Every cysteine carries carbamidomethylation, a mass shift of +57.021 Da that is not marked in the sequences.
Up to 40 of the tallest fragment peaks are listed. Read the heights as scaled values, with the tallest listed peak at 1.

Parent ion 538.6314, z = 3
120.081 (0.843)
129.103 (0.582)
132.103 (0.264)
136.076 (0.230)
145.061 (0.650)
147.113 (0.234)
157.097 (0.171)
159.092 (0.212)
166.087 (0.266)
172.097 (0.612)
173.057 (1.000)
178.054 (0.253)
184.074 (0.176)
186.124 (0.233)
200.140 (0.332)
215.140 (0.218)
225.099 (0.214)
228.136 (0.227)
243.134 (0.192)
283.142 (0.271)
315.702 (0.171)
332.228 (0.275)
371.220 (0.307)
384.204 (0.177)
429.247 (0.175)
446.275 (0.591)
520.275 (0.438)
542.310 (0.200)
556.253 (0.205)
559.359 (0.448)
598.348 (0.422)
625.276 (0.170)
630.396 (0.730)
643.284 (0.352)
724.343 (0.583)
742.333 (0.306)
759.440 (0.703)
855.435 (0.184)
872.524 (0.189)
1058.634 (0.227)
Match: [Carbamyl]-EFVHSVIEALNGKK
Estimated probability: 0.90
PTMs: carbamylation on the N-terminus
Formula: C72H116N20O22
Theoretical neutral mass: 1612.8573 Da
Precursor mass error: +9.3 ppm
Matched intensity: 76%
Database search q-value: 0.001
Neutral mass: 1612.872 Da
Order taken from the database: F2-V3, G12-K13
Ion assignments: F immonium (120.081) | y1-H2O (129.103) | a1 (145.061) | y1 (147.113) | b1 (173.057) | int GK (186.124) | int LN-CO (200.140) | int IE-CO (215.140) | int HS (225.099) | int LN (228.136) | int IE (243.134) | y6²⁺ (315.702) | y3 (332.228) | y7-H2O²⁺ (371.220) | int FVH (384.204) | y4-NH3 (429.247) | y4 (446.275) | b4 (556.253) | y5 (559.359) | y11²⁺ (598.348) | b5-H2O (625.276) | y6 (630.396) | b5 (643.284) | b6-H2O (724.343) | y7 (759.440) | b7 (855.435) | y8 (872.524) | y10 (1058.634)

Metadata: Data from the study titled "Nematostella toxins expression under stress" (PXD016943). The sample under study is from Nematostella vectensis. Conditions of this sample: material: whole polyps (3 females pooled); strain: North Carolina population; treatment: control (20 °C, normal conditions). Digestion was done with trypsin. Fragment spectra were generated by HCD and measured on Q Exactive.